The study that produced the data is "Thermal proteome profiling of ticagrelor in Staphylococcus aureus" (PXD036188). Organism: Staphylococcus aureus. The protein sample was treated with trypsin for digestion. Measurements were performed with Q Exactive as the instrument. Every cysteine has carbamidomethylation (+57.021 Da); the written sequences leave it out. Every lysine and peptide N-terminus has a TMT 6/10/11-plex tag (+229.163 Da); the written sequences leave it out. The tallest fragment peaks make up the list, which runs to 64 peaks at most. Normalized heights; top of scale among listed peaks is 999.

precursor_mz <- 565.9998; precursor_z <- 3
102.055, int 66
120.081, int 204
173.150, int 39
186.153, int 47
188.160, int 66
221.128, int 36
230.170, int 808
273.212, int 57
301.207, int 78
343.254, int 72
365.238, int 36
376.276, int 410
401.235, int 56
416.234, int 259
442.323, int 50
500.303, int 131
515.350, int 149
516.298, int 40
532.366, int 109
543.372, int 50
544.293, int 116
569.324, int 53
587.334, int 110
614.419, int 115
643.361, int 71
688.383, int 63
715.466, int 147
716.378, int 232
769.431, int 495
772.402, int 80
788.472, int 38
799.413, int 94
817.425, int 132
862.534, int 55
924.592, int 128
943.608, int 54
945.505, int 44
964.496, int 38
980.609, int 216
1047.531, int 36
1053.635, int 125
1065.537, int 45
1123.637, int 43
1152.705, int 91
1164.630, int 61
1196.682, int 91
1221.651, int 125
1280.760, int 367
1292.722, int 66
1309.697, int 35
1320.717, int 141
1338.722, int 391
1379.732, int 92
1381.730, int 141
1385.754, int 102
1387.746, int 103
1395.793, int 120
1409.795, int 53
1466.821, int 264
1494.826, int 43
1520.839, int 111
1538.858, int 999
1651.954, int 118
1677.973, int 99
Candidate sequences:
1. GGGVSETFTVRK	very strong, 99%
PTMs: only the fixed ones
Molecular formula: C69[13C]8H128N18[15N]2O22
Explained intensity: 39%
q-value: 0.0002
From protein: Large ribosomal subunit protein bL19 (rplS, P66082)
Residues: 54-65
Taxon: Staphylococcus aureus
Observed mass: 1694.978 Da
Fragment matches: cleaved tag (230.170), y1 (376.276), b6 (716.378), y6 (980.609), imm F (120.081), y2-NH3 (515.350), y4-NH3 (715.466), b11 (1320.717), b7 (817.425), b4 (500.303), y3-NH3 (614.419), b5 (587.334), b7-H2O (799.413), y8 (1196.682), imm E (102.055), a11 (1292.722), a6 (688.383), b3 (401.235), y5-NH3 (862.534), y11 (1409.795), b5-H2O (569.324), b9 (1065.537), b8 (964.496), b9-H2O (1047.531)